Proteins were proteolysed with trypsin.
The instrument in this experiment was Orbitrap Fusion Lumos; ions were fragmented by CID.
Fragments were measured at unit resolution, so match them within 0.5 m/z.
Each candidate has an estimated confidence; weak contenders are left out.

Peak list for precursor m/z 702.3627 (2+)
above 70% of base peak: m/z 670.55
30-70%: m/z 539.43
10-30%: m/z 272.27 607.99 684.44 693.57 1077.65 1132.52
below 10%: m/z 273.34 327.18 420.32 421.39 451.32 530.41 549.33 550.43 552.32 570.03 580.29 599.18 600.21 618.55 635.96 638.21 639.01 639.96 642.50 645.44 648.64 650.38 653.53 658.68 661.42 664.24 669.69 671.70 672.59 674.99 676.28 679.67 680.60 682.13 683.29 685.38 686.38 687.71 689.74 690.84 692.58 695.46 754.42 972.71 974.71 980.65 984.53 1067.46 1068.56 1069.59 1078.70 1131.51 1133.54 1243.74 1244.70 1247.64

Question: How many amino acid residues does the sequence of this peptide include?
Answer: Its length is 9 residues.

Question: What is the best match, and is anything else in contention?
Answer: (+42.01)-M(+15.99)HPPETTTK(+304.21)
Chance of being right: 0.99

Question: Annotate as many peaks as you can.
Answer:
mz,ion
327.18,b_2
451.32,y_1
539.43,y_7 2+
552.32,y_2
607.99,y_8 2+
650.38,b_5
653.53,y_3
693.57,precursor-H2O 2+
754.42,y_4
980.65,y_6
1077.65,y_7
1078.70,y_7 isotope